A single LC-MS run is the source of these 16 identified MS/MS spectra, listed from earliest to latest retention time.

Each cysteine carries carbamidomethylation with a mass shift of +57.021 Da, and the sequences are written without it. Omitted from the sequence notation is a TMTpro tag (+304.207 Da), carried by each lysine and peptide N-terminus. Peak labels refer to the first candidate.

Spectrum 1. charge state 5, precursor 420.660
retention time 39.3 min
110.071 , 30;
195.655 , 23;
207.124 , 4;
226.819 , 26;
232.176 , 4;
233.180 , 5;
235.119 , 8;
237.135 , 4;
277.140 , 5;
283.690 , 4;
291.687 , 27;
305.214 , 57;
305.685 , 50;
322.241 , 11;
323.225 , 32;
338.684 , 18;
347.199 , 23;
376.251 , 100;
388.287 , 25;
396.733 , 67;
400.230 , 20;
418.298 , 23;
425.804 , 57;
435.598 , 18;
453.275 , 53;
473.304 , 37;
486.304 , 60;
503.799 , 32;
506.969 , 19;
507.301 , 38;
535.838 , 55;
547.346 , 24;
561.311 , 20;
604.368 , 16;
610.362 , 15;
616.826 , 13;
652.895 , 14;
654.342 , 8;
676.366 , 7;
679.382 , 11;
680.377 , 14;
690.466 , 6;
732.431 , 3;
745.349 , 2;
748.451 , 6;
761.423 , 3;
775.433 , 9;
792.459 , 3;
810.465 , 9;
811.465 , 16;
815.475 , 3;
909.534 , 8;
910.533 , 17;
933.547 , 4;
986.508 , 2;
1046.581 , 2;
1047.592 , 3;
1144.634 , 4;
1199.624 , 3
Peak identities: 400.230 -> y3 | 347.199 -> y5(2+) | 792.459 -> y6 | 396.733 -> y6(2+) | 453.275 -> y7(2+) | 503.799 -> y8(2+) | 561.311 -> y9(2+) | 418.298 -> b1 | 425.804 -> b2(2+) | 547.346 -> b4(2+) | 676.366 -> y5-NH3 | 338.684 -> y5-NH3(2+) | 775.433 -> y6-NH3 | 616.826 -> y10-NH3(2+) | 110.071 -> Imm-H | 305.214 -> tag ion
Best hit: IKQDTIVHRPQR (0.99)

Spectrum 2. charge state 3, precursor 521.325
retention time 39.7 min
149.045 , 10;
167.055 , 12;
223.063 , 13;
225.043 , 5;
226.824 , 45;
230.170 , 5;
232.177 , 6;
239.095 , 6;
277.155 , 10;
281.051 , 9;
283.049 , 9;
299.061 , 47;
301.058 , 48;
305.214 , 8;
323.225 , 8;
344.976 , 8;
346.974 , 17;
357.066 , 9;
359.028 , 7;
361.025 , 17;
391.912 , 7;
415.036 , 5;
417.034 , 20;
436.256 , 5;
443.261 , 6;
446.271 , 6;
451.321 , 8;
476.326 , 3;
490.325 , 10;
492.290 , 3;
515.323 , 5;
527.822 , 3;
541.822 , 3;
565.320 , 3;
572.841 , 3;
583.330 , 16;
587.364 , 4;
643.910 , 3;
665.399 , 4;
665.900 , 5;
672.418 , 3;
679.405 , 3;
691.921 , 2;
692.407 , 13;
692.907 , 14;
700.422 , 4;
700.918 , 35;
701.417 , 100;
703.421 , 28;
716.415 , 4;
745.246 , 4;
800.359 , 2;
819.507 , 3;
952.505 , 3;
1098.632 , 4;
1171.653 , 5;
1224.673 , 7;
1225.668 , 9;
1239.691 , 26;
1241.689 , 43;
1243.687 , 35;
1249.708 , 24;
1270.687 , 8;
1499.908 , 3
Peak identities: 446.271 -> y4 | 583.330 -> y5 | 572.841 -> y7(2+) | 490.325 -> b3(2+) | 587.364 -> b5(2+) | 643.910 -> b6(2+) | 565.320 -> y5-H2O | 515.323 -> p-H2O(3+) | 305.214 -> tag ion
Best hit: LKEHGLTR (0.90)

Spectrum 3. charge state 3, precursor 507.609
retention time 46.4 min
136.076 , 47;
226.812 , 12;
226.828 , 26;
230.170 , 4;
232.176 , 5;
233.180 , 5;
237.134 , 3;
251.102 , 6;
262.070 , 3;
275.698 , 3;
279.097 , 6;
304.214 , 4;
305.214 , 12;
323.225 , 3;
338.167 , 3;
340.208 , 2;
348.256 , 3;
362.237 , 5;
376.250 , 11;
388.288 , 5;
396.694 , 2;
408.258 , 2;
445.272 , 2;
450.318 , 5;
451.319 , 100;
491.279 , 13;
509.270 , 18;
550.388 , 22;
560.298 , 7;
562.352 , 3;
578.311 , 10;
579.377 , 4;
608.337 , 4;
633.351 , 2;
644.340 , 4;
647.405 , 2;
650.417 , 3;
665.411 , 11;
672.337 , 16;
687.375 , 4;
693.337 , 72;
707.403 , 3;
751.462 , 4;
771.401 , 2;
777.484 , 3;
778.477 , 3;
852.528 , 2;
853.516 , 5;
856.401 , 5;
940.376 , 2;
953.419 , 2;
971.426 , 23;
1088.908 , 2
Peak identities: 451.319 -> y1 | 550.388 -> y2 | 275.698 -> y2(2+) | 665.411 -> y3 | 376.250 -> b1 | 491.279 -> b2 | 578.311 -> b3 | 693.337 -> b4 | 856.401 -> b5 | 971.426 -> b6 | 647.405 -> y3-H2O | 560.298 -> b3-H2O | 953.419 -> b6-H2O | 348.256 -> a1 | 251.102 -> internal DY-CO | 279.097 -> internal DY | 136.076 -> Imm-Y | 305.214 -> tag ion
Best hit: ADSDYDVK (0.99)
Probable second peptide in the scan: GM(ox)YVTAQK/3 at m/z 507.96, with 509.270 -> b2 | 579.377 -> y2 | 650.417 -> y3 | 672.337 -> b3 | 751.462 -> y4 | 771.401 -> b4

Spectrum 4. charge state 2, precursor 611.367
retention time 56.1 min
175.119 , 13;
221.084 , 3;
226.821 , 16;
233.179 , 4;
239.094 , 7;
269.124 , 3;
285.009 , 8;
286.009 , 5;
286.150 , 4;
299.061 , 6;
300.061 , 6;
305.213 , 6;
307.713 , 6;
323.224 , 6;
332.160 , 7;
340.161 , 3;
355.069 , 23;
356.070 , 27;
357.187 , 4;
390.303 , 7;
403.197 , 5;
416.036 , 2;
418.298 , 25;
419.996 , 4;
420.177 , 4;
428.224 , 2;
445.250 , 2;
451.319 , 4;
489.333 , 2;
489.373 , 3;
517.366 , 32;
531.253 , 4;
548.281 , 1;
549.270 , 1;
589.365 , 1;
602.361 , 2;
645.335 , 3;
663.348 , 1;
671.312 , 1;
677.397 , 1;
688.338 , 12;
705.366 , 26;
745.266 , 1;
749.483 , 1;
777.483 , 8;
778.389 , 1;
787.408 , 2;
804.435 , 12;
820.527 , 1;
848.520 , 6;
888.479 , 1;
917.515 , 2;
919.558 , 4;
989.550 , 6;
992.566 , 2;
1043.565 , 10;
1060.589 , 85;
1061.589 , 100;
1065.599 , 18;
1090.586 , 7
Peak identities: 175.119 -> y1 | 445.250 -> y4 | 705.366 -> y6 | 804.435 -> y7 | 418.298 -> b1 | 517.366 -> b2 | 777.483 -> b4 | 848.520 -> b5 | 919.558 -> b6 | 286.150 -> y2-NH3 | 357.187 -> y3-NH3 | 428.224 -> y4-NH3 | 688.338 -> y6-NH3 | 787.408 -> y7-NH3 | 390.303 -> a1 | 489.373 -> a2 | 749.483 -> a4 | 820.527 -> a5 | 602.361 -> p-H2O(2+) | 332.160 -> internal PYA | 403.197 -> internal PYAA | 531.253 -> internal PYAAQ | 305.213 -> tag ion
Best hit: LVPYAAQR (0.99)

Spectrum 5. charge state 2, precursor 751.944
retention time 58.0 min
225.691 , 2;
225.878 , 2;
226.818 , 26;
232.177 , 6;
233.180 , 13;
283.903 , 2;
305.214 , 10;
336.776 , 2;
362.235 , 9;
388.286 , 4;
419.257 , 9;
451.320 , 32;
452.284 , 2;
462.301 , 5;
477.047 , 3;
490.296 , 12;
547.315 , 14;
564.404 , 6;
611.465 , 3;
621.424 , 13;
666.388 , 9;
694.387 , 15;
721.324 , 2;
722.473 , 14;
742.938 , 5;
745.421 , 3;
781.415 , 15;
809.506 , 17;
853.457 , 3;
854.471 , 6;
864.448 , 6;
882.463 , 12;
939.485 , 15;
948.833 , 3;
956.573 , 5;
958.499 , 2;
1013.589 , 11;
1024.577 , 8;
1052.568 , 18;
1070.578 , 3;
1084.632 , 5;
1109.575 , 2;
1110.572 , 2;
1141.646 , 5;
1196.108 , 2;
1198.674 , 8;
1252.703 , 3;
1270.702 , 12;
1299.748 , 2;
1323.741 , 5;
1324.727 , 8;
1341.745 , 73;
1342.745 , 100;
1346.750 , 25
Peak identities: 451.320 -> y1 | 564.404 -> y2 | 621.424 -> y3 | 722.473 -> y4 | 809.506 -> y5 | 956.573 -> y6 | 1013.589 -> y7 | 1084.632 -> y8 | 1141.646 -> y9 | 362.235 -> b1 | 419.257 -> b2 | 490.296 -> b3 | 547.315 -> b4 | 694.387 -> b5 | 781.415 -> b6 | 882.463 -> b7 | 939.485 -> b8 | 1052.568 -> b9 | 864.448 -> b7-H2O | 462.301 -> a3 | 666.388 -> a5 | 854.471 -> a7 | 1024.577 -> a9 | 742.938 -> p-H2O(2+) | 305.214 -> tag ion
Best hit: GGAGFSTGLK (0.99)

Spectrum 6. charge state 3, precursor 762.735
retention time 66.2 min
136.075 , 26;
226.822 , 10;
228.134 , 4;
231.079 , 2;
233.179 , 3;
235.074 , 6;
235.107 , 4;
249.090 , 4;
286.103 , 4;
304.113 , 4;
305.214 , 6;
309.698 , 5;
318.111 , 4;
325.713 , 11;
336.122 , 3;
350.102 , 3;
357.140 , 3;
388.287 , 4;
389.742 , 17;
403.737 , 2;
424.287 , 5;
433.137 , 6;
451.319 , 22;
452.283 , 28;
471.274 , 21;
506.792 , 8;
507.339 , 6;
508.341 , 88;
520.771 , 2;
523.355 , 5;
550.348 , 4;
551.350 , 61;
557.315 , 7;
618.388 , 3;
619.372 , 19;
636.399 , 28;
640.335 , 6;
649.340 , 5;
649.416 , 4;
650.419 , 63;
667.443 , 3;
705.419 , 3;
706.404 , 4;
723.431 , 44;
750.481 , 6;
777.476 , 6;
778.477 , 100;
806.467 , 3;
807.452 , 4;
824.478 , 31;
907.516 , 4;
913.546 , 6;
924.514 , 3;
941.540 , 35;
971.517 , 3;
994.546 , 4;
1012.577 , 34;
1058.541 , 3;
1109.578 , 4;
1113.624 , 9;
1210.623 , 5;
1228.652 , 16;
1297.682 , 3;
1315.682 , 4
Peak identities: 451.319 -> y1 | 508.341 -> y2 | 636.399 -> y3 | 723.431 -> y4 | 824.478 -> y5 | 971.517 -> y6 | 1058.541 -> y7 | 452.283 -> b1 | 551.350 -> b2 | 650.419 -> b3 | 778.477 -> b4 | 941.540 -> b5 | 1012.577 -> b6 | 1113.624 -> b7 | 1228.652 -> b8 | 1315.682 -> b9 | 618.388 -> y3-H2O | 619.372 -> y3-NH3 | 705.419 -> y4-H2O | 706.404 -> y4-NH3 | 806.467 -> y5-H2O | 807.452 -> y5-NH3 | 403.737 -> y5-H2O(2+) | 907.516 -> y6-CH4SO | 994.546 -> y7-CH4SO | 520.771 -> y7-H2O(2+) | 1109.578 -> y8-CH4SO | 1210.623 -> y9-CH4SO | 924.514 -> b5-NH3 | 1297.682 -> b9-H2O | 424.287 -> a1 | 523.355 -> a2 | 750.481 -> a4 | 913.546 -> a5 | 228.134 -> internal VQ | 231.079 -> internal M(ox)T-H2O | 235.074 -> internal SM(ox) | 235.107 -> internal YA | 249.090 -> internal M(ox)T | 286.103 -> internal TDS-H2O | 304.113 -> internal TDS | 318.111 -> internal SM(ox)T-H2O | 336.122 -> internal SM(ox)T | 350.102 -> internal DSM(ox) | 136.075 -> Imm-Y | 305.214 -> tag ion
Best hit: FVVQYATDSM(ox)TSQGK (0.99)

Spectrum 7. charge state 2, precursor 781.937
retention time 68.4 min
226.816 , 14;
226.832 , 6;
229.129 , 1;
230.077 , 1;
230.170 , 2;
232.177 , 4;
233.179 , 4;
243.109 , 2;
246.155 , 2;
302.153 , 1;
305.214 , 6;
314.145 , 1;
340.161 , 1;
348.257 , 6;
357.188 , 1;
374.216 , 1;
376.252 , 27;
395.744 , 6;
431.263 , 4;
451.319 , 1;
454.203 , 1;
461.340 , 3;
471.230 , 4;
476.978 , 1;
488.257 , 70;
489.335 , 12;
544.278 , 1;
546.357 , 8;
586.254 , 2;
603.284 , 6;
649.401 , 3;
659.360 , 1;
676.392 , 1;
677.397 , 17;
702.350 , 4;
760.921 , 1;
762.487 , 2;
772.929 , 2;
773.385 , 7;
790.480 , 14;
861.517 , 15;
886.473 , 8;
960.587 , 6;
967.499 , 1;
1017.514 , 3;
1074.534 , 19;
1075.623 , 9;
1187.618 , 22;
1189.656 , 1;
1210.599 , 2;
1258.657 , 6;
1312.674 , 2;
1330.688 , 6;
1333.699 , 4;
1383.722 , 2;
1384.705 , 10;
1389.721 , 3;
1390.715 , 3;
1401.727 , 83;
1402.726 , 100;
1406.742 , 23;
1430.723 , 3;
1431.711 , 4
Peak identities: 246.155 -> y2 | 374.216 -> y3 | 488.257 -> y4 | 603.284 -> y5 | 702.350 -> y6 | 773.385 -> y7 | 886.473 -> y8 | 1017.514 -> y9 | 1074.534 -> y10 | 1187.618 -> y11 | 376.252 -> b1 | 489.335 -> b2 | 546.357 -> b3 | 677.397 -> b4 | 790.480 -> b5 | 861.517 -> b6 | 960.587 -> b7 | 1189.656 -> b9 | 229.129 -> y2-NH3 | 357.188 -> y3-NH3 | 471.230 -> y4-NH3 | 586.254 -> y5-NH3 | 348.257 -> a1 | 461.340 -> a2 | 649.401 -> a4 | 762.487 -> a5 | 772.929 -> p-H2O(2+) | 230.077 -> internal DN | 243.109 -> internal NQ | 302.153 -> internal LGM | 314.145 -> internal NQA | 305.214 -> tag ion
Best hit: ALGMLAVDNQAR (0.99)

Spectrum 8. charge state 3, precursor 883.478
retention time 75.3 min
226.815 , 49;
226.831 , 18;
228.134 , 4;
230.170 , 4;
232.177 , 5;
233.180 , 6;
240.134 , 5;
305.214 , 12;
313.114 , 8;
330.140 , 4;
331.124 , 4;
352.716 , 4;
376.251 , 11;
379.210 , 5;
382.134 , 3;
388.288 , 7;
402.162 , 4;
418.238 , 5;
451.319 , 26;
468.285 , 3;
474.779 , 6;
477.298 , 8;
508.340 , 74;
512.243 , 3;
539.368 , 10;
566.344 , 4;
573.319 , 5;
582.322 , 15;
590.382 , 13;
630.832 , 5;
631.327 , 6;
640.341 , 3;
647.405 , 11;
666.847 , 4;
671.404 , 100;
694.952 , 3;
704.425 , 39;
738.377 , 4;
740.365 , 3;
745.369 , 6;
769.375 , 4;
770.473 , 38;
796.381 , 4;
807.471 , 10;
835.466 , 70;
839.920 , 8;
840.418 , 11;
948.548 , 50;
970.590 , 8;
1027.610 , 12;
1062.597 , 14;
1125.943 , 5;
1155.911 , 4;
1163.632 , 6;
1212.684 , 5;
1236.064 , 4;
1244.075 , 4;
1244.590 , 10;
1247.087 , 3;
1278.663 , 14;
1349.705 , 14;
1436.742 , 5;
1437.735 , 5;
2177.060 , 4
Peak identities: 451.319 -> y1 | 508.340 -> y2 | 671.404 -> y3 | 770.473 -> y4 | 970.590 -> y6 | 1027.610 -> y7 | 1212.684 -> y9 | 376.251 -> b1 | 477.298 -> b2 | 590.382 -> b3 | 647.405 -> b4 | 704.425 -> b5 | 835.466 -> b6 | 948.548 -> b7 | 1062.597 -> b8 | 1163.632 -> b9 | 1278.663 -> b10 | 1349.705 -> b11 | 1436.742 -> b12 | 807.471 -> a6 | 228.134 -> internal IN | 313.114 -> internal NTD-H2O | 330.140 -> internal SGQG | 331.124 -> internal NTD | 402.162 -> internal NTDA | 305.214 -> tag ion | 1437.735 -> b12 13C
Best hit: ATLGGMINTDASGQGSLVYGK (0.99)

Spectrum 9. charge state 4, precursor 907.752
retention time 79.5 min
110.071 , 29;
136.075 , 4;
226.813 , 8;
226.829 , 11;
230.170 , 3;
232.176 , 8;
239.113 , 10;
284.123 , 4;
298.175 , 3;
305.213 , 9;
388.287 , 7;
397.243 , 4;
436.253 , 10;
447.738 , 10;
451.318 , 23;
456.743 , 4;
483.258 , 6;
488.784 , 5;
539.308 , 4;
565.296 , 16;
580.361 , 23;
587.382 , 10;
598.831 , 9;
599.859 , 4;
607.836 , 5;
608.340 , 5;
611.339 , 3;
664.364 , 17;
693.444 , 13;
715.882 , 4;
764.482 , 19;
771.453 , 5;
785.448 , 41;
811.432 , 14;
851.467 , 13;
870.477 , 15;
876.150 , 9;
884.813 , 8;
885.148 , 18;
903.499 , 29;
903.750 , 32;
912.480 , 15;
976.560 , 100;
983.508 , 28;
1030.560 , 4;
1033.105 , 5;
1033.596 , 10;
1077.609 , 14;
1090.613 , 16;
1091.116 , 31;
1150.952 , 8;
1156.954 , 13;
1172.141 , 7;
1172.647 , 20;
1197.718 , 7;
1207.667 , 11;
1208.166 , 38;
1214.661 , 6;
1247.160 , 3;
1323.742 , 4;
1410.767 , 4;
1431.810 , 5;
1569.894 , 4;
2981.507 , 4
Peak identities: 451.318 -> y1 | 580.361 -> y2 | 693.444 -> y3 | 764.482 -> y4 | 976.560 -> y6 | 488.784 -> y6(2+) | 1077.609 -> y7 | 539.308 -> y7(2+) | 1214.661 -> y8 | 607.836 -> y8(2+) | 436.253 -> b1 | 565.296 -> b2 | 664.364 -> b3 | 811.432 -> b4 | 912.480 -> b5 | 983.508 -> b6 | 1569.894 -> b9 | 785.448 -> b9(2+) | 1033.105 -> b14(2+) | 1090.613 -> b15(2+) | 1172.141 -> b16(2+) | 1207.667 -> b17(2+) | 884.813 -> b19(3+) | 598.831 -> y8-H2O(2+) | 715.882 -> y10-H2O(2+) | 903.499 -> p-NH3(4+) | 239.113 -> internal HT | 284.123 -> internal PDA | 298.175 -> internal PTV | 397.243 -> internal PTVV | 587.382 -> internal PGK | 611.339 -> internal PTVVVD | 110.071 -> Imm-H | 136.075 -> Imm-Y | 305.213 -> tag ion | 608.340 -> y8(2+) 13C | 885.148 -> b19(3+) 13C | 903.750 -> p-NH3(4+) 13C | 1091.116 -> b15(2+) 13C
Best hit: MEVFTAPGKPTVVVDYAHTPDALEK (0.99)

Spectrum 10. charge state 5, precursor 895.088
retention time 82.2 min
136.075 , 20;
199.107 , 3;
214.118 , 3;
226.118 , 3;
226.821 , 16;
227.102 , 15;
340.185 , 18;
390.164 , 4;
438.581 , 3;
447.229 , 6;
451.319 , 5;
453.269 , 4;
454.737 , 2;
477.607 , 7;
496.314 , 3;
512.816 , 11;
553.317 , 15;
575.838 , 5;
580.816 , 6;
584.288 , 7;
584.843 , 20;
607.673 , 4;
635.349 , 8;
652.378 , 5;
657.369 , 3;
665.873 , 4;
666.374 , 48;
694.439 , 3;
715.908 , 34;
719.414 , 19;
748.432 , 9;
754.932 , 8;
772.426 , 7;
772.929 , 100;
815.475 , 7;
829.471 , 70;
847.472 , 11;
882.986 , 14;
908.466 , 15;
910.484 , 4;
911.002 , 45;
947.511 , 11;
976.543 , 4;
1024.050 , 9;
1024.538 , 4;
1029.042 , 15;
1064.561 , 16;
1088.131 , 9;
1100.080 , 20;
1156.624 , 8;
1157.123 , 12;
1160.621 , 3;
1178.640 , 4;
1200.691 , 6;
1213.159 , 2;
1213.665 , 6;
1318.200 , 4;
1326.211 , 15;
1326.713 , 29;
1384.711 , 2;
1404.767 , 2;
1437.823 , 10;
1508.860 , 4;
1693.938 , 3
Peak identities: 447.229 -> y4 | 584.288 -> y5 | 908.466 -> y8 | 454.737 -> y8(2+) | 1437.823 -> y10 | 719.414 -> y10(2+) | 1508.860 -> y11 | 754.932 -> y11(2+) | 1693.938 -> y13 | 847.472 -> y13(2+) | 882.986 -> y14(2+) | 947.511 -> y15(2+) | 1029.042 -> y16(2+) | 1064.561 -> y17(2+) | 1100.080 -> y18(2+) | 1156.624 -> y19(2+) | 1213.159 -> y20(2+) | 1326.211 -> y22(2+) | 512.816 -> b4(2+) | 584.843 -> b6(2+) | 666.374 -> b7(2+) | 715.908 -> b8(2+) | 772.929 -> b9(2+) | 829.471 -> b10(2+) | 911.002 -> b11(2+) | 1024.050 -> b13(2+) | 340.185 -> y6-H2O(2+) | 575.838 -> b6-H2O(2+) | 657.369 -> b7-H2O(2+) | 199.107 -> internal PE-CO | 214.118 -> internal VN | 227.102 -> internal PE | 390.164 -> internal YPE | 453.269 -> internal PELL | 136.075 -> Imm-Y | 1157.123 -> y19(2+) 13C | 1213.665 -> y20(2+) 13C | 1326.713 -> y22(2+) 13C
Best hit: KTADGSYVNLYPELLAAYEAGQAPKPNIHGNTR (0.99)

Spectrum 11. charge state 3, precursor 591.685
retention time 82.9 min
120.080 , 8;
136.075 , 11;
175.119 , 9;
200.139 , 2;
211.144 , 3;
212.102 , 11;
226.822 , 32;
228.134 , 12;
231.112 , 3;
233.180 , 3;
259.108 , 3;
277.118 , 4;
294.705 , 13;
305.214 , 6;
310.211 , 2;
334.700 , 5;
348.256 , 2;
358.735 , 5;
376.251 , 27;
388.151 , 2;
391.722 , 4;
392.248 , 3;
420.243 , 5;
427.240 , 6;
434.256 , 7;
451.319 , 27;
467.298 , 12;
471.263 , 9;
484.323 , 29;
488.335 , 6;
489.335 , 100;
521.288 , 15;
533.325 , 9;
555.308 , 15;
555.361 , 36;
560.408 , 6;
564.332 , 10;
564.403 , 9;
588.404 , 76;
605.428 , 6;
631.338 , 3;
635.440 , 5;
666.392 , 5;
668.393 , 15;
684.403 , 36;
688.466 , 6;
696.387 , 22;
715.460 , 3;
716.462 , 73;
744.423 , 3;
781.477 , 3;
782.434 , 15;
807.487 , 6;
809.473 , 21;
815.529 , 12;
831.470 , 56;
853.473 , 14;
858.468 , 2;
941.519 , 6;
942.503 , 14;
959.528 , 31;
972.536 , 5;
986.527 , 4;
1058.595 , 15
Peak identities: 451.319 -> y1 | 564.403 -> y2 | 635.440 -> y3 | 807.487 -> y5 | 392.248 -> b1 | 555.308 -> b2 | 668.393 -> b3 | 782.434 -> b4 | 853.473 -> b5 | 136.075 -> Imm-Y | 305.214 -> tag ion
Best hit: SYLNALGDALK (0.90)

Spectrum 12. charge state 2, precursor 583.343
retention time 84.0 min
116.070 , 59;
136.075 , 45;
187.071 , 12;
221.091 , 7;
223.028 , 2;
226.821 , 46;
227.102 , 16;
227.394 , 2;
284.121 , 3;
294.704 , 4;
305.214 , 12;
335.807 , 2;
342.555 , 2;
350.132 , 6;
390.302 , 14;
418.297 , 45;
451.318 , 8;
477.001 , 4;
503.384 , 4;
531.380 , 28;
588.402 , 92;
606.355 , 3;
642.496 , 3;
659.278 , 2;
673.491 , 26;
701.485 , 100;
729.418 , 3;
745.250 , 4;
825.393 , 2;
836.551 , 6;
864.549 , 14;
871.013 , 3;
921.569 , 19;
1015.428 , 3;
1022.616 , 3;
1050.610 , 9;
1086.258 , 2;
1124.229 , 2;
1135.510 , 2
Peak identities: 116.070 -> y1 | 418.297 -> b1 | 531.380 -> b2 | 588.402 -> b3 | 701.485 -> b4 | 864.549 -> b5 | 921.569 -> b6 | 1050.610 -> b7 | 227.102 -> y2-H2O | 284.121 -> y3-H2O | 390.302 -> a1 | 503.384 -> a2 | 673.491 -> a4 | 836.551 -> a5 | 1022.616 -> a7 | 187.071 -> internal GE | 221.091 -> internal YG | 350.132 -> internal YGE | 136.075 -> Imm-Y | 305.214 -> tag ion
Best hit: LIGLYGEP (0.99)

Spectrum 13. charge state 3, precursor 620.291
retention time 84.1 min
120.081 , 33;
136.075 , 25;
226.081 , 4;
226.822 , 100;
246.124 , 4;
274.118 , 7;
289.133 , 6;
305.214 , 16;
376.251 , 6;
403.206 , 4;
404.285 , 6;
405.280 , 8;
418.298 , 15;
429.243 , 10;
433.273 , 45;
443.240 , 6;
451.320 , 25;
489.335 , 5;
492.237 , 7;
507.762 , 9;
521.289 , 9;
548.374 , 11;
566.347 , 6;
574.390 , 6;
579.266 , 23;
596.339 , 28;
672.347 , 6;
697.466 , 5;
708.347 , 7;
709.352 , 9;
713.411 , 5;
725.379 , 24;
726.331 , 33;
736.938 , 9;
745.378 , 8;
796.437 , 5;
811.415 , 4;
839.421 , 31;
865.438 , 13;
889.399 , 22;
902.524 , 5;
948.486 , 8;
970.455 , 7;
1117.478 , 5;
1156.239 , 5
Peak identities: 492.237 -> y3 | 579.266 -> y4 | 726.331 -> y5 | 889.399 -> y6 | 433.273 -> b1 | 596.339 -> b2 | 725.379 -> b3 | 839.421 -> b4 | 970.455 -> b5 | 289.133 -> y2-NH3 | 1117.478 -> y8-NH3 | 708.347 -> b3-NH3 | 405.280 -> a1 | 246.124 -> internal SW-CO | 274.118 -> internal SW | 120.081 -> Imm-F | 136.075 -> Imm-Y | 305.214 -> tag ion
Best hit: QYENMYFSWMR (0.99)

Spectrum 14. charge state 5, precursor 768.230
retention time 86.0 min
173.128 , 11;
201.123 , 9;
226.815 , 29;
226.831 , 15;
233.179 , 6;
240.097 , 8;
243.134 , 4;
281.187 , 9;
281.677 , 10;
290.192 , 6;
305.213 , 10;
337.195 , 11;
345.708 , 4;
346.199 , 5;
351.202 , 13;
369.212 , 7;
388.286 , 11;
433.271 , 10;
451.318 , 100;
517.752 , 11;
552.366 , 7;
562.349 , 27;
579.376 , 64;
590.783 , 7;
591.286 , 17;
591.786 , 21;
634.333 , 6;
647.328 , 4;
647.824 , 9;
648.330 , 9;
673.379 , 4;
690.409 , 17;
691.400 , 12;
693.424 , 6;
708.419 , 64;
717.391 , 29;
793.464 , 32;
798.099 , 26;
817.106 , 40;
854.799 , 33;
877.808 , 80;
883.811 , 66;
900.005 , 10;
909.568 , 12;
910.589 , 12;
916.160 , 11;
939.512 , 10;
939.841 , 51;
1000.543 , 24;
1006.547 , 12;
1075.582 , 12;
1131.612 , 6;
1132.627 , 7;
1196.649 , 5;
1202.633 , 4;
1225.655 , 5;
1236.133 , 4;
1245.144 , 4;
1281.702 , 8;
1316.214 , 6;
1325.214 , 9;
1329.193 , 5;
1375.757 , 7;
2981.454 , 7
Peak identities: 451.318 -> y1 | 579.376 -> y2 | 290.192 -> y2(2+) | 708.419 -> y3 | 433.271 -> b1 | 693.424 -> b3 | 793.464 -> b8(2+) | 1006.547 -> b12(2+) | 939.512 -> b20(3+) | 562.349 -> y2-NH3 | 281.677 -> y2-NH3(2+) | 690.409 -> y3-H2O | 345.708 -> y3-H2O(2+) | 346.199 -> y3-NH3(2+) | 369.212 -> internal LSPA | 305.213 -> tag ion
Best hit: QFLSLMEKPDVDHIEGLSPAISIEQK (0.90)

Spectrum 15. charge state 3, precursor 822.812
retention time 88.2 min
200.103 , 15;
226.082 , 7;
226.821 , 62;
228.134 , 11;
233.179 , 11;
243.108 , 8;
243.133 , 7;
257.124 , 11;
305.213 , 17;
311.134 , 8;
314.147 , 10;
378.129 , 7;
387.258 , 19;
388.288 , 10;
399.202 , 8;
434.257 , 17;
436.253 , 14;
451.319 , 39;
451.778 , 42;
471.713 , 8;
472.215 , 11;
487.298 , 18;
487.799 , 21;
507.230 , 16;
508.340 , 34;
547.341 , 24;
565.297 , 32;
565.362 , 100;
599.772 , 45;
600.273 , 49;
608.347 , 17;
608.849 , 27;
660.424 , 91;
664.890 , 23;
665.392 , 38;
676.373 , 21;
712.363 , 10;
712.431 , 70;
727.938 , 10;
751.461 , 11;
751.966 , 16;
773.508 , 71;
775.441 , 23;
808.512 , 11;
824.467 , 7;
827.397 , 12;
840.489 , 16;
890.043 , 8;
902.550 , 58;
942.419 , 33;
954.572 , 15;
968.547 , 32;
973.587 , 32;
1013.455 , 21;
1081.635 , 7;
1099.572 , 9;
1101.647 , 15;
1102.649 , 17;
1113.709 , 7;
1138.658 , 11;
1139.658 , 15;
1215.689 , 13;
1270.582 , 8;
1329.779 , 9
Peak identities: 451.319 -> y1 | 508.340 -> y2 | 565.362 -> y3 | 712.431 -> y4 | 840.489 -> y5 | 968.547 -> y7 | 1081.635 -> y8 | 1138.658 -> y9 | 434.257 -> b1 | 547.341 -> b2 | 660.424 -> b3 | 773.508 -> b4 | 902.550 -> b5 | 973.587 -> b6 | 1101.647 -> b7 | 1215.689 -> b8 | 200.103 -> internal AQ | 228.134 -> internal NL | 243.108 -> internal QN | 243.133 -> internal IE | 257.124 -> internal GAQ | 314.147 -> internal AQN | 305.213 -> tag ion | 1102.649 -> b7 13C | 1139.658 -> y9 13C
Best hit: ELLIEAQNLGLGAQFGGK (0.99)

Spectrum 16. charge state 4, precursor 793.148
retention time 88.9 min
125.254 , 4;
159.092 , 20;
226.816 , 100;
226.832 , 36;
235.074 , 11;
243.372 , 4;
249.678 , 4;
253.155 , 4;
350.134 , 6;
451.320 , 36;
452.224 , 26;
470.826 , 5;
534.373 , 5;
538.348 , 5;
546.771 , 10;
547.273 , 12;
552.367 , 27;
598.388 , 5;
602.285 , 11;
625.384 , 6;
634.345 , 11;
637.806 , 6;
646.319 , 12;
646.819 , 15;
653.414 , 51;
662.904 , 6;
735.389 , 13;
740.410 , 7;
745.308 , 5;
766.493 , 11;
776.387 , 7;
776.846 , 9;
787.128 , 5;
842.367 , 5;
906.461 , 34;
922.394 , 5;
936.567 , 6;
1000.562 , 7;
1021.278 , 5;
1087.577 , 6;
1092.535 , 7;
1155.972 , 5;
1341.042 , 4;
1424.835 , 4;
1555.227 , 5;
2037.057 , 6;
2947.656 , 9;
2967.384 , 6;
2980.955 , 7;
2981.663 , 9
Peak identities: 451.320 -> y1 | 552.367 -> y2 | 653.414 -> y3 | 766.493 -> y4 | 1000.562 -> y6 | 634.345 -> b3 | 735.389 -> b4 | 906.461 -> b6 | 1092.535 -> b7 | 936.567 -> y6-CH4SO | 350.134 -> internal AYD | 159.092 -> Imm-W
Best hit: NSQTGNWQAYDMIAEGVSM(ox)ITTK (0.85)

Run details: The digestion used trypsin. Recorded on Orbitrap Fusion Lumos.